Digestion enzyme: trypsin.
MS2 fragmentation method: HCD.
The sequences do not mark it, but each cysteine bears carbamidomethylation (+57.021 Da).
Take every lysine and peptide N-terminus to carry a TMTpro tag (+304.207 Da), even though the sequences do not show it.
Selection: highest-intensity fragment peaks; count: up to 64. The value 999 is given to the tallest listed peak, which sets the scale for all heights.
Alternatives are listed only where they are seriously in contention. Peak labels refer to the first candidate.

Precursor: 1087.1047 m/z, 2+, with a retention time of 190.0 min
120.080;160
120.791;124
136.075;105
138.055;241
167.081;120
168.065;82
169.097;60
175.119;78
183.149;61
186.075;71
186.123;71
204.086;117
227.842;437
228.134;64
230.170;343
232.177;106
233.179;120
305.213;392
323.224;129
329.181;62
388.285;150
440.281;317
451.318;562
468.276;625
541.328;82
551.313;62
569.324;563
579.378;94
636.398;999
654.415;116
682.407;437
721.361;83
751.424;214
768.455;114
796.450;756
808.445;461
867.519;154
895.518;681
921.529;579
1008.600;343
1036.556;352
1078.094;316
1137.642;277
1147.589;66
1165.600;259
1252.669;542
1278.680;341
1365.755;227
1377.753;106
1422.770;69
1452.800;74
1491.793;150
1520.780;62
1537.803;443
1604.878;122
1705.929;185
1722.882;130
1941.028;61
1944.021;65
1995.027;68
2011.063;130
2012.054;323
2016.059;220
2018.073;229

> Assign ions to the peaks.
451.318 y1, 579.378 y2, 636.398 y3, 751.424 y4, 808.445 y5, 921.529 y6, 1036.556 y7, 1165.600 y8, 1278.680 y9, 1377.753 y10, 1491.793 y11, 1604.878 y12, 1705.929 y13, 468.276 b1, 569.324 b2, 682.407 b3, 796.450 b4, 895.518 b5, 1008.600 b6, 1137.642 b7, 1252.669 b8, 1365.755 b9, 1422.770 b10, 1537.803 b11, 1722.882 b13, 1147.589 y8-H2O, 551.313 b2-H2O, 1520.780 b11-NH3, 440.281 a1, 541.328 a2, 654.415 a3, 768.455 a4, 867.519 a5, 1078.094 p-H2O^2+, 228.134 internal LN, 329.181 internal TLN, 136.075 immonium Y, 305.213 whole tag

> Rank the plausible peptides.
YTLNVLEDLGDGQK
Estimated probability: 0.99

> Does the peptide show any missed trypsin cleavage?
None were missed.